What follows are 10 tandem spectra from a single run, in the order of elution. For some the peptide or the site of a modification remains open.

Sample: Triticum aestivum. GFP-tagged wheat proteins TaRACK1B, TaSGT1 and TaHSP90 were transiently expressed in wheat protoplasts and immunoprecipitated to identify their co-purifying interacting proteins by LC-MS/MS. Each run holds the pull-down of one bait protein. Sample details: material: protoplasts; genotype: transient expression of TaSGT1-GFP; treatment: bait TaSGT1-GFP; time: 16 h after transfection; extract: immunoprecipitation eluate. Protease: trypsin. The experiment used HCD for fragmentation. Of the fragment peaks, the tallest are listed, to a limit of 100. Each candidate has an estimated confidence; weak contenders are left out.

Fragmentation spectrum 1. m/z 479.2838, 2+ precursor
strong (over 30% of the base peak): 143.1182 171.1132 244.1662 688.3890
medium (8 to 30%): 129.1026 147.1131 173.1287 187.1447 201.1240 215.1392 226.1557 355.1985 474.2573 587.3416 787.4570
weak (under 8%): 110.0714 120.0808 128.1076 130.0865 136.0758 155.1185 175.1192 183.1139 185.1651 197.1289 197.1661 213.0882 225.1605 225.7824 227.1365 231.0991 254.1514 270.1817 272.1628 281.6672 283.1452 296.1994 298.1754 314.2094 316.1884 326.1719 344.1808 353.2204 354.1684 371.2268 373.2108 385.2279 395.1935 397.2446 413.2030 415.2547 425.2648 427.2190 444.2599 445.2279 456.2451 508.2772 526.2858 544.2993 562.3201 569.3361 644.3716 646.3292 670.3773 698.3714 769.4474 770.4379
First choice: GLVTITEPK
Match probability: 99%
Assigned peaks: 129.10: y1-H2O, 130.09: y1-NH3, 143.12: a2, 147.11: y1, 171.11: b2, 173.13: int. VT-CO, 183.11: int. VT-H2O, 187.14: int. TI-CO, 197.13: int. TI-H2O, 201.12: int. VT, 213.09: int. TE-H2O, 215.14: int. TI, 226.16: y2-H2O, 227.14: y2-NH3, 231.10: int. TE, 244.17: y2, 270.18: b3, 296.20: int. LVT-H2O, 298.18: int. TIT-H2O, 314.21: int. LVT, 316.19: int. TIT, 326.17: int. ITE-H2O, 344.18: int. ITE, 353.22: b4-H2O, 355.20: y3-H2O, 371.23: b4, 373.21: y3, 385.23: y7-H2O++, 415.25: int. VTIT, 445.23: int. TITE, 456.25: y4-H2O, 474.26: y4, 569.34: y5-H2O, 587.34: y5, 670.38: y6-H2O, 688.39: y6, 769.45: y7-H2O, 770.44: y7-NH3, 787.46: y7

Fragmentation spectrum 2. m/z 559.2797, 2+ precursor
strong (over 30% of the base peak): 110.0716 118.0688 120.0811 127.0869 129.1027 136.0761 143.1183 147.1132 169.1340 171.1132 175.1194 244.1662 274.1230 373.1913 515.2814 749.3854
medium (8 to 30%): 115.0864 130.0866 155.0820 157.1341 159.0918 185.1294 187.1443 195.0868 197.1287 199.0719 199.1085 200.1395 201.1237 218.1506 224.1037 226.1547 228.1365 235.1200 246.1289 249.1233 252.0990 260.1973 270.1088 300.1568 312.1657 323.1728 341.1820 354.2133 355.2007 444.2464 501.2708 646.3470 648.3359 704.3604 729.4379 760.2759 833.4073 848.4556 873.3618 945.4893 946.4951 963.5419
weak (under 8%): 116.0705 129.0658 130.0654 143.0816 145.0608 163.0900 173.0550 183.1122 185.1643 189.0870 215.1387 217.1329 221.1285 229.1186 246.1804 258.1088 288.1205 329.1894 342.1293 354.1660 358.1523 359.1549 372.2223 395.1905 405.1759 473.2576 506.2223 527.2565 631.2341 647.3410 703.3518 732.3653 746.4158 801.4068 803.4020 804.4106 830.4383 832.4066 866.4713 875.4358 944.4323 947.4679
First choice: DGPVTFEQPK
Match probability: 99%
Assigned peaks: 120.08: imm F, 129.10: y1-H2O, 130.09: y1-NH3, 145.06: a2, 147.11: y1, 173.06: b2, 226.15: y2-H2O, 244.17: y2, 252.10: b3-H2O, 270.11: b3, 354.21: y3-H2O, 355.20: y3-NH3, 372.22: y3, 405.18: int. FEQ, 473.26: y8++, 501.27: y4, 506.22: int. TFEQ, 648.34: y5, 732.37: y6-NH3, 749.39: y6, 830.44: y7-H2O, 848.46: y7

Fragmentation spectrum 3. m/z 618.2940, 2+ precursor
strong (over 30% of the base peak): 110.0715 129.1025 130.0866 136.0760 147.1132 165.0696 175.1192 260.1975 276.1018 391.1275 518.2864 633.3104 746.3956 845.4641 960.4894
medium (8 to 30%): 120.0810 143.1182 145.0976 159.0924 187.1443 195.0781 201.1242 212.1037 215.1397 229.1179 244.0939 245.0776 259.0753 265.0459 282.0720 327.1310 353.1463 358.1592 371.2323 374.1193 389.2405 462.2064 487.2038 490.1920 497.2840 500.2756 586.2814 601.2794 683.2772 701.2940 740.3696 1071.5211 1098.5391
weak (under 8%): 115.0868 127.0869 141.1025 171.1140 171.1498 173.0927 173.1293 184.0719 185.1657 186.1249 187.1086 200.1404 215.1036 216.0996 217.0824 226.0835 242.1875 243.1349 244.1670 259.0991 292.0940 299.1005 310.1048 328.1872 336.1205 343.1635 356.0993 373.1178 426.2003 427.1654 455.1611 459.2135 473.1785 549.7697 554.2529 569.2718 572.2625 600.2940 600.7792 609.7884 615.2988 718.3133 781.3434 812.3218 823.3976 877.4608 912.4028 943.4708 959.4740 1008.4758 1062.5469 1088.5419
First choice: M(+15.99)QDVLDEEIK
Match probability: 99%
Assigned peaks: 129.10: y1-H2O, 130.09: y1-NH3, 147.11: y1, 187.11: int. DV-CO, 201.12: int. LD-CO, 212.10: b2-CH4SO, 215.10: int. DV, 215.14: int. EI-CO, 216.10: int. QD-CO, 217.08: int. DE-CO, 229.12: int. LD, 242.19: y2-H2O, 243.13: int. EI, 244.09: int. QD, 245.08: int. DE, 259.08: b2-NH3, 260.20: y2, 276.10: b2, 327.13: b3-CH4SO, 328.19: int. DVL, 343.16: int. QDV, 358.16: int. LDE, 371.23: y3-H2O, 373.12: b3-H2O, 374.12: int. DEE, 389.24: y3, 391.13: b3, 426.20: b4-CH4SO, 487.20: int. LDEE, 500.28: y4-H2O, 518.29: y4, 609.79: p-NH3++, 615.30: y5-H2O, 633.31: y5, 718.31: b6, 746.40: y6, 845.46: y7, 912.40: b8-CH4SO, 943.47: y8-NH3, 960.49: y8, 1071.52: y9-NH3, 1088.54: y9

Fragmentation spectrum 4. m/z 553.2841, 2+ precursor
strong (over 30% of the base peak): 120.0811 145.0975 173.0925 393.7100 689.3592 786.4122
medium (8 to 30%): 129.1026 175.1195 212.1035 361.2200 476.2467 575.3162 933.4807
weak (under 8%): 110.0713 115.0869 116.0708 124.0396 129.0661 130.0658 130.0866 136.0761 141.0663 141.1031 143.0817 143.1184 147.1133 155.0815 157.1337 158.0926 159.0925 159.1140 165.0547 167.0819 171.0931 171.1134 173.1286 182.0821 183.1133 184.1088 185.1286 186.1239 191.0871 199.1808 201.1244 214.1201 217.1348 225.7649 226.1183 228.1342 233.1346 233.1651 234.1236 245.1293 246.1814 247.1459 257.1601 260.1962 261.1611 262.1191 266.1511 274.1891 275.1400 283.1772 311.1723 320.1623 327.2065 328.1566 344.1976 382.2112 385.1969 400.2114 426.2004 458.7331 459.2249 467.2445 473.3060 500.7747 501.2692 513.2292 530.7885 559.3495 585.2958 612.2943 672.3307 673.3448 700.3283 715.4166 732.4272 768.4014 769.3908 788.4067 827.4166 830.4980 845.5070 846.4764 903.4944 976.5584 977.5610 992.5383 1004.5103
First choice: TAFPNVDSVR
Match probability: 99%
Assigned peaks: 120.08: imm F, 145.10: a2, 155.08: b2-H2O, 158.09: y1-NH3, 173.09: b2, 175.12: y1, 184.11: int. PN-CO, 186.12: int. NV-CO, 212.10: int. PN, 214.12: int. NV, 217.13: int. FP-CO, 245.13: int. FP, 257.16: y2-NH3, 274.19: y2, 311.17: int. PNV, 320.16: b3, 344.20: y3-NH3, 361.22: y3, 385.20: y7-NH3++, 393.71: y7++, 426.20: int. PNVD, 458.73: y8-NH3++, 459.22: y4-NH3, 467.24: y8++, 476.25: y4, 513.23: int. PNVDS, 575.32: y5, 672.33: y6-NH3, 689.36: y6, 768.40: y7-H2O, 769.39: y7-NH3, 786.41: y7, 933.48: y8, 1004.51: y9

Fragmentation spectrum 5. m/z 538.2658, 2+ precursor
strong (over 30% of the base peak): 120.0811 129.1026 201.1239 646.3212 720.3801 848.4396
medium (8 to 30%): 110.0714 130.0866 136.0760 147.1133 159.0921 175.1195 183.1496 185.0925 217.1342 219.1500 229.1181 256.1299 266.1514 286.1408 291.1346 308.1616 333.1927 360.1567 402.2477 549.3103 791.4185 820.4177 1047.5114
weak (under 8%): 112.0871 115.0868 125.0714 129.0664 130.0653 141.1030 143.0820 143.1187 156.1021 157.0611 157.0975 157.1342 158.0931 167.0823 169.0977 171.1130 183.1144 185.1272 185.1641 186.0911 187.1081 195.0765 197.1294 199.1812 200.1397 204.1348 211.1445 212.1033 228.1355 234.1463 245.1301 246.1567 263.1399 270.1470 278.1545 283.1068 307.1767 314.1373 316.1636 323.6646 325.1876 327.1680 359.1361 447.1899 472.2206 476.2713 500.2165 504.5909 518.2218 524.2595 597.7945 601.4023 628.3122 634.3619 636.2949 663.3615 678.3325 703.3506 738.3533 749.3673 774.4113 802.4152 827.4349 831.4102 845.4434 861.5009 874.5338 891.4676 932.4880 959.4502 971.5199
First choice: (+42.01)-AAAAASDLESK
Match probability: 90%
Assigned peaks: 129.10: y1-H2O, 130.09: y1-NH3, 147.11: y1, 157.10: a2, 167.08: b2-H2O, 185.09: b2, 228.14: a3, 234.15: y2, 256.13: b3, 327.17: b4, 476.27: y4, 678.33: y6, 749.37: y7, 820.42: y8

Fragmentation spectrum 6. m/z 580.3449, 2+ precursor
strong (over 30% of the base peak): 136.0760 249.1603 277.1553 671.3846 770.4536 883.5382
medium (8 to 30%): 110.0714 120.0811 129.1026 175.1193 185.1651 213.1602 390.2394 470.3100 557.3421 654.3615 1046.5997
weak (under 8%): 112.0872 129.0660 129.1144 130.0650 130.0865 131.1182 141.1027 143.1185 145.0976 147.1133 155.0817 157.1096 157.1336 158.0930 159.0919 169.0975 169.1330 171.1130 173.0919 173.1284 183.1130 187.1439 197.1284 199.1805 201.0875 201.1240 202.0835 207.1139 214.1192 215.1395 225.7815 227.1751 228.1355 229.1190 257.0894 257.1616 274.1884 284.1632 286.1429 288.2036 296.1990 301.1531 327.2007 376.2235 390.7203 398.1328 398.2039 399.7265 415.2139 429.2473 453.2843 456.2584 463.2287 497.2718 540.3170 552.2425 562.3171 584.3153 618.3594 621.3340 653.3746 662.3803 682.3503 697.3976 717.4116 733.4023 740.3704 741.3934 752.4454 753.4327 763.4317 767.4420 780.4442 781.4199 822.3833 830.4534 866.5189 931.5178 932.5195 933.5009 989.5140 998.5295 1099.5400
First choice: LYLVNSPVVR
Match probability: 99%
Assigned peaks: 112.09: imm R-NH3, 129.11: imm R, 136.08: imm Y, 157.11: y1-H2O, 158.09: y1-NH3, 169.13: int. PV-CO, 175.12: y1, 185.17: int. LV-CO, 197.13: int. PV, 202.08: int. NS, 213.16: int. LV, 214.12: int. VN, 249.16: a2, 257.16: y2-NH3, 274.19: y2, 277.16: b2, 284.16: int. SPV, 296.20: int. PVV, 301.15: int. VNS, 327.20: int. LVN, 376.22: int. YLV, 390.24: b3, 398.20: int. VNSP, 453.28: y4-NH3, 470.31: y4, 540.32: y5-NH3, 557.34: y5, 653.37: y6-H2O, 654.36: y6-NH3, 671.38: y6, 752.45: y7-H2O, 753.43: y7-NH3, 770.45: y7, 866.52: y8-NH3, 883.54: y8, 1046.60: y9

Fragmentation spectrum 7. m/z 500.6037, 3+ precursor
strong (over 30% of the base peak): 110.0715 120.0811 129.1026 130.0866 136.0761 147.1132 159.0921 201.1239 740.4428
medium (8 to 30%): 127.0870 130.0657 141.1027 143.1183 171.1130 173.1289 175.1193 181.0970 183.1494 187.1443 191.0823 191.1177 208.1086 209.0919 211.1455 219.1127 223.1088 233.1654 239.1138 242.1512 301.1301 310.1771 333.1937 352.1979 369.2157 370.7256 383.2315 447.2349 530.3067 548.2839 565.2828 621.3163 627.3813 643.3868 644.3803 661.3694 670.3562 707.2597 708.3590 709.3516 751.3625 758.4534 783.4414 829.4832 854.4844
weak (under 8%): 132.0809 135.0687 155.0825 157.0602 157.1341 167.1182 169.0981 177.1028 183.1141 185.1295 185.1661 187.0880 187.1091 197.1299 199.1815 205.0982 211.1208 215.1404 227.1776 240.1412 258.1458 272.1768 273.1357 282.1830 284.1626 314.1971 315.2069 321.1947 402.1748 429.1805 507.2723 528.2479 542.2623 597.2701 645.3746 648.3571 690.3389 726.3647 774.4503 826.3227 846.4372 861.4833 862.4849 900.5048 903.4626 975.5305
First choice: QPLWNSLLTHYK
Match probability: 99%
Assigned peaks: 110.07: imm H, 129.10: y1-H2O, 130.09: y1-NH3, 136.08: imm Y, 147.11: y1, 159.09: imm W, 208.11: b2-H2O, 209.09: b2-NH3, 310.18: y2, 321.19: b3-H2O, 352.20: int. LTH, 447.23: y3, 507.27: b4-H2O, 548.28: y4, 621.32: b5-H2O, 661.37: y5, 726.36: b6, 774.45: y6, 861.48: y7, 975.53: y8

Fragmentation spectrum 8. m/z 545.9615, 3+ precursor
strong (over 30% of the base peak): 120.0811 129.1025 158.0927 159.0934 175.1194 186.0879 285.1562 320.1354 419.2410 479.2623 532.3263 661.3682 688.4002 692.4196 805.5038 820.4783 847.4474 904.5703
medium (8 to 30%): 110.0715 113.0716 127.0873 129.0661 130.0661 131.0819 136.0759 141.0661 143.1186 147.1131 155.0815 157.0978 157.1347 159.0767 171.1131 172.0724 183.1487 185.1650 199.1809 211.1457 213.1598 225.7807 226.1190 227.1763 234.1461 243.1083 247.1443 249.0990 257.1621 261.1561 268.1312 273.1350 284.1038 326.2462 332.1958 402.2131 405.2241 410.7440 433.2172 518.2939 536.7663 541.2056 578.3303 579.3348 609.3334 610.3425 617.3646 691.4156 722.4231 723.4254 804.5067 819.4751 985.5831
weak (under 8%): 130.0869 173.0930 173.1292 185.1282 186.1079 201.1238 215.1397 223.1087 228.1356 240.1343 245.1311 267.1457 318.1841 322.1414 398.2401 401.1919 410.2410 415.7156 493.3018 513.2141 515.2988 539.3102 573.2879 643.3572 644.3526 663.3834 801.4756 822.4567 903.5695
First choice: SAASYALGNIAVGNLSK
Match probability: 90%
Assigned peaks: 129.10: y1-H2O, 130.09: y1-NH3, 131.08: a2, 136.08: imm Y, 141.07: b2-H2O, 147.11: y1, 159.08: b2, 234.15: y2, 518.29: y5, 617.36: y6, 688.40: y7
Likely also present: NAVLLVFANK/2 at m/z 544.83, with 186.09: b2, 261.16: y2, 285.16: b3, 332.20: y3, 398.24: b4, 479.26: y4, 578.33: y5, 691.42: y6, 903.57: y8

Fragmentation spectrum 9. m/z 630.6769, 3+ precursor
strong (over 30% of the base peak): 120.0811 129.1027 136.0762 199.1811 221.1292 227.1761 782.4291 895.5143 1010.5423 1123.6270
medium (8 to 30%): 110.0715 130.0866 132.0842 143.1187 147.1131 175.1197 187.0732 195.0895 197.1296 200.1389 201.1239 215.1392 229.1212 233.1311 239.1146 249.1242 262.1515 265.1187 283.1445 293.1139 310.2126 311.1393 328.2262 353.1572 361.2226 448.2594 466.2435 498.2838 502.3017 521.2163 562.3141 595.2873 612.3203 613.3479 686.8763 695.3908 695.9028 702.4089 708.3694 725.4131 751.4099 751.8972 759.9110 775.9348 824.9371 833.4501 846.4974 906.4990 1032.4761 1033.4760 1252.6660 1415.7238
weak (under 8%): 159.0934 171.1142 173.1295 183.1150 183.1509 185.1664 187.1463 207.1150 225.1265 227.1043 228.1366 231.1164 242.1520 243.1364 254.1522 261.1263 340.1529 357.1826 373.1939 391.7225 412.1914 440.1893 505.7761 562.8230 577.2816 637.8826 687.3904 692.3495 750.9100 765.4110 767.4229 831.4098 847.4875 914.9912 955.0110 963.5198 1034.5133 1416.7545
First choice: LLTFYELDLGLNHVSR
Match probability: 99%
Assigned peaks: 110.07: imm H, 120.08: imm F, 136.08: imm Y, 143.12: int. LG-CO, 171.11: int. LG, 175.12: y1, 187.15: int. LT-CO, 197.13: int. LT-H2O, 199.18: a2, 200.14: int. LN-CO, 201.12: int. LD-CO, 215.14: int. LT, 221.13: int. TF-CO, 225.13: int. EL-H2O, 227.18: b2, 228.14: int. LN, 229.12: int. LD, 243.14: int. EL, 249.12: int. TF, 262.15: y2, 265.12: int. YE-CO, 283.14: int. FY-CO, 293.11: int. YE, 310.21: b3-H2O, 311.14: int. FY, 328.23: b3, 361.22: y3, 391.72: y7++, 412.19: int. TFY, 448.26: y8++, 498.28: y4, 505.78: y9++, 562.31: y10++, 595.29: y5-NH3, 612.32: y5, 708.37: y12++, 725.41: y6, 765.41: b13++, 782.43: y7, 895.51: y8, 1010.54: y9, 1123.63: y10, 1252.67: y11, 1415.72: y12

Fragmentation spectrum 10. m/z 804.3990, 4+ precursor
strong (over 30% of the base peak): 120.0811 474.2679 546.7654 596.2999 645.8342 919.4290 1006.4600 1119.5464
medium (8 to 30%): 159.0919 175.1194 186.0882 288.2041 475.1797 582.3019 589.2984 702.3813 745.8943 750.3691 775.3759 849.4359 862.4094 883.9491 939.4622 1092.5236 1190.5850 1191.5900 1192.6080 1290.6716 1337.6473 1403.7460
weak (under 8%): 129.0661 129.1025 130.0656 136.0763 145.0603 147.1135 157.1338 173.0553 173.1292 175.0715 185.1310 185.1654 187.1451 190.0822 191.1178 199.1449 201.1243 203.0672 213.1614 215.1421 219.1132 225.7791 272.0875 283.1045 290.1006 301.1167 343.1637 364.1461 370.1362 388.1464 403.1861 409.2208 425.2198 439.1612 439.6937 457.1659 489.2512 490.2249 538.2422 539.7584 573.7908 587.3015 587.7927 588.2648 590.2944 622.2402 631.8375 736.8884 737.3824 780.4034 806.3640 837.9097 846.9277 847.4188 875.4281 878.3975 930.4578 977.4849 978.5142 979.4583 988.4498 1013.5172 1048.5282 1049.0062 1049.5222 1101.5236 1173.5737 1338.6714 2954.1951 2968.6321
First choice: LTGHGHFVQDVVISSDGQFALSGSWDGELR
Match probability: 55%
Close rivals: LTGHGHFVQDVVLSSDGQFALSGSWDGELR [30%]
These differ only by I and L, which have the same mass.
Assigned peaks for the first candidate: 120.08: imm F, 145.06: int. SG, 159.09: imm W, 173.06: int. DG, 173.13: int. IS-CO, 175.07: int. SS, 175.12: y1, 185.17: int. VI-CO, 186.09: int. GQ, 187.15: a2, 191.12: int. FA-CO, 199.14: int. VV, 201.12: int. IS, 203.07: int. SD, 213.16: int. VI, 215.14: b2, 219.11: int. FA, 272.09: int. SSD-H2O, 288.20: y2, 290.10: int. SSD, 301.12: int. DGQ, 343.16: int. VQD, 388.15: int. SDGQ, 403.19: int. ISSD, 409.22: b4, 425.22: b8++, 474.27: y4, 489.25: b9++, 546.77: b10++, 587.30: b11-H2O++, 587.79: b11-NH3++, 589.30: y5, 596.30: b11++, 645.83: b12++, 702.38: b13++, 736.89: b14-H2O++, 737.38: b14-NH3++, 745.89: b14++, 750.37: b7, 775.38: y6, 780.40: b15-H2O++, 837.91: b16-H2O++, 846.93: b16++, 849.44: b8, 862.41: y7, 875.43: b17++, 919.43: y8, 930.46: b18-H2O++, 939.46: b18++, 977.48: b9, 988.45: y9-H2O, 1006.46: y9, 1048.53: b20++, 1092.52: b10, 1101.52: y10-H2O, 1119.55: y10, 1173.57: b11-H2O, 1190.59: y11, 1191.59: b11, 1290.67: b12, 1337.65: y12, 1403.75: b13